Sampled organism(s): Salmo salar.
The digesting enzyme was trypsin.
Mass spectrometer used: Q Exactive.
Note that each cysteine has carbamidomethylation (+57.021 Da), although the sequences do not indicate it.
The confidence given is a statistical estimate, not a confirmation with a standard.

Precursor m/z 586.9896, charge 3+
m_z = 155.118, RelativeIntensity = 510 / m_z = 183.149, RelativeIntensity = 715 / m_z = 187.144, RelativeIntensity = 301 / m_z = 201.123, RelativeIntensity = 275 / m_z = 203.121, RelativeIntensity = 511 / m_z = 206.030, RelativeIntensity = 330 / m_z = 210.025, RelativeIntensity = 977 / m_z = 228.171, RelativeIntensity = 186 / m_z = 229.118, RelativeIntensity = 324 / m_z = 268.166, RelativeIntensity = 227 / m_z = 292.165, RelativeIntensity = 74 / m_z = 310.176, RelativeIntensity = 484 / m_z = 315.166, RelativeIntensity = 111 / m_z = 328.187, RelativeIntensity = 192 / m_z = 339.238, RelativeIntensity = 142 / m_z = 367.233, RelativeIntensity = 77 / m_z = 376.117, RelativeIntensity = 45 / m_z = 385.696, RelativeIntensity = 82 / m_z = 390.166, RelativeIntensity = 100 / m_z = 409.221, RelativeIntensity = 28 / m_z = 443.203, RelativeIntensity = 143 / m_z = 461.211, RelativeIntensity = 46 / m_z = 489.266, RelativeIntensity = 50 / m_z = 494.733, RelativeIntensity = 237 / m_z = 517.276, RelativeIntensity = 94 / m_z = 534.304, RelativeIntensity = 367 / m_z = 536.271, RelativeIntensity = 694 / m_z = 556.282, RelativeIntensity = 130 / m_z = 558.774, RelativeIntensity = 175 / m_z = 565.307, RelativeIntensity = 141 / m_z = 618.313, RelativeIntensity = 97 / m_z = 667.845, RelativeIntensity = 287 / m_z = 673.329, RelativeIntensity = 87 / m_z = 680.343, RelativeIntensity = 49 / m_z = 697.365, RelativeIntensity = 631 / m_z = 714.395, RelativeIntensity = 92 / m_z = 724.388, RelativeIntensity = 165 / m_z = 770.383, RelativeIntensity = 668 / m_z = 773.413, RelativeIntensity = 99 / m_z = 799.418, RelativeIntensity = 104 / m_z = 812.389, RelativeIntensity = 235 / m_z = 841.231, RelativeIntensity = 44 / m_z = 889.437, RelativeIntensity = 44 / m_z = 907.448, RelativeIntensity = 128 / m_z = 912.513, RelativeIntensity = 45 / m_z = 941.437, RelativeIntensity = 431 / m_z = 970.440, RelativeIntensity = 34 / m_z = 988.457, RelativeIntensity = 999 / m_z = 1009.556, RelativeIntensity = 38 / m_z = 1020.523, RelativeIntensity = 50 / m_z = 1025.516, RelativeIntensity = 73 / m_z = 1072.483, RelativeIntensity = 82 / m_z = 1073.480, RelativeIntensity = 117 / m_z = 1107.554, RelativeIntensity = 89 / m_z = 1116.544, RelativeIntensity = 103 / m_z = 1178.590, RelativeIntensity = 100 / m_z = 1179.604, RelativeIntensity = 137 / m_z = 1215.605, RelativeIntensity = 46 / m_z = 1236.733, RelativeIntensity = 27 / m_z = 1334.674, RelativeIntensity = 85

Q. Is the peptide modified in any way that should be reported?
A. No modifications to list.

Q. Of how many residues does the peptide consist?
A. 16 amino acid residues.

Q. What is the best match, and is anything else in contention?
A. LTPLGVASLHPHPEYK
Confidence: 99%

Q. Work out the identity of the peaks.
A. [(187.14, "a2"), (268.17, "internal-PLG"), (292.17, "y2-18"), (310.18, "y2"), (315.17, "internal-GVAS"), (367.23, "internal-PLGV"), (385.70, "y6^2+"), (390.17, "internal-PEY"), (409.22, "internal-ASLH"), (461.21, "internal-PHPE"), (536.27, "y4"), (667.85, "y12^2+"), (673.33, "y5"), (724.39, "y13^2+"), (770.38, "y6"), (889.44, "y7-18"), (907.45, "y7"), (1020.52, "y8"), (1107.55, "y9"), (1178.59, "y10"), (1179.60, "y10 isotope"), (1334.67, "y12")]
Another precursor seems to contribute: VMEDYPYVR [z=2] - y4 534.30, y5 697.37, y6 812.39, y7 941.44